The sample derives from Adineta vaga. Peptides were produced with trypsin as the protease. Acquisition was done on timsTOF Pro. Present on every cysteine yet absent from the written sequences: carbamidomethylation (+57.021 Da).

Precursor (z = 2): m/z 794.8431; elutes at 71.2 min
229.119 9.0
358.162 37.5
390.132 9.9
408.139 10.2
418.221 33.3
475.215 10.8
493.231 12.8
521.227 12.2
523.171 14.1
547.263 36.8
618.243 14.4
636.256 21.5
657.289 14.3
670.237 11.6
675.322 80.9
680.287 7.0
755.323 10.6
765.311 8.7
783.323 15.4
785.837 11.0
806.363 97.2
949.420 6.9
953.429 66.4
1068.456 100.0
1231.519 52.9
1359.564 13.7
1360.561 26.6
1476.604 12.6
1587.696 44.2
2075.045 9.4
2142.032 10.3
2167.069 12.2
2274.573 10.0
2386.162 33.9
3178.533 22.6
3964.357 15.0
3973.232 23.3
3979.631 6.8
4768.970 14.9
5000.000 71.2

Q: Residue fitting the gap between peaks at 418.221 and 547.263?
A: Observed difference: 129.042. Matching residue: glutamate (E). Residue mass: 129.043.

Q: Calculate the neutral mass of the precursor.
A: 1587.672 Da; that is (m/z − 1.00728) times 2.

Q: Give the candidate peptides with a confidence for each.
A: LDEYDFMQEGWR (0.99)

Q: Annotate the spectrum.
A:
418.221 y3
547.263 y4
675.322 y5
806.363 y6
953.429 y7
1068.456 y8
1231.519 y9
1360.561 y10
229.119 b2
358.162 b3
521.227 b4
636.256 b5
783.323 b6
618.243 b5-H2O
765.311 b6-H2O
493.231 a4
755.323 a6
785.837 precursor-H2O(2+)
390.132 DEY-H2O internal
408.139 DEY internal
523.171 DEYD internal

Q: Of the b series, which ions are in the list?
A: b2, b3, b4, b5 and b6.

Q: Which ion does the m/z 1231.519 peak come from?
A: Ion y9 is the peak at m/z 1231.519: the last 9 residues (YDFMQEGWR), charge 1+.

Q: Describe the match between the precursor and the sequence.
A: By calculation the m/z is 794.8405, which means an error of +3.3 ppm.